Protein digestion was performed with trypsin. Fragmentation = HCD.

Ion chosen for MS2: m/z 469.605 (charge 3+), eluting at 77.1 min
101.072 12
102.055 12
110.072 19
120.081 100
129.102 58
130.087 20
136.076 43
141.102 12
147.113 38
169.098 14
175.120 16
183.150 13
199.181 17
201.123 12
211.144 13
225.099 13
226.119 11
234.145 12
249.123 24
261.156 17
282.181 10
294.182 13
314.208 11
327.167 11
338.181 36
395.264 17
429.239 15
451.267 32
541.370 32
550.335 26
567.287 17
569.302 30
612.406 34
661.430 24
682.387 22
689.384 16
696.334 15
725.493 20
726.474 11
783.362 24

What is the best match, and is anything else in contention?
SHLLVPASDLINK
Est. probability: 99%

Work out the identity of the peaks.
  110.072 H immonium
  129.102 y1-H2O
  130.087 y1-NH3
  147.113 y1
  225.099 b2
  261.156 y2
  338.181 b3
  429.239 y8²⁺
  451.267 b4
  550.335 b5
  689.384 y6

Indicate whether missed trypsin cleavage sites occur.
No site was missed.

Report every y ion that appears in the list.
y1, y2, y6 and y8.

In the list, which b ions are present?
b2, b3, b4 and b5.

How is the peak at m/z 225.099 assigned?
m/z 225.099 is assigned as b2, that is, the first 2 residues (SH), charge 1+.